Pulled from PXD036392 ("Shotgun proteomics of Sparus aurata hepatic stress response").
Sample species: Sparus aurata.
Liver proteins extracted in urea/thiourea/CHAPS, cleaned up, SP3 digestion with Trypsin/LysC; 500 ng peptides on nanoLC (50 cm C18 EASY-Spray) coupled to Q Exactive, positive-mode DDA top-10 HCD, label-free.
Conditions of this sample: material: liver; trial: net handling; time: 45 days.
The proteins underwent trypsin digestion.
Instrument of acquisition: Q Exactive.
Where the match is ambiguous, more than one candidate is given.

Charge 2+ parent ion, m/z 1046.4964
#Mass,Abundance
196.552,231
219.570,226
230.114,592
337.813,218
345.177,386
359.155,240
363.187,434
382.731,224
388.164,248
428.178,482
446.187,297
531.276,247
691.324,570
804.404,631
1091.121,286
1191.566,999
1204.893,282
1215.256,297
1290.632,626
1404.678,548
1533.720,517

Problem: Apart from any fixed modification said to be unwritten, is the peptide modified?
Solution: Yes. Modification entry: carbamidomethylation on C10.

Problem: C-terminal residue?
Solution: K, lysine.

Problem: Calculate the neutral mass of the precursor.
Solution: 2090.978 Da; that is (m/z − 1.00728) times 2.

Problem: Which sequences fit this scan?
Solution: TQSELENVNC[Carbamidomethyl]ILNDVESK - high

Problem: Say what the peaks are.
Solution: b2 (230.114), y3-H2O (345.177), y3 (363.187), NC[Carbamidomethyl]I internal (388.164), b4-H2O (428.178), b4 (446.187), y6 (691.324), y7 (804.404), y10 (1191.566), y11 (1290.632), y12 (1404.678), y13 (1533.720)

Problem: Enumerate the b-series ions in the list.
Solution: b2 and b4.

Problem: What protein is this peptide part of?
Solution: Myosin-9 (MYH9, A0A671YF00), residues 1290 to 1307.

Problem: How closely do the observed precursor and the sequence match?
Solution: The m/z calculates to 1046.4968, so the error is -0.4 ppm.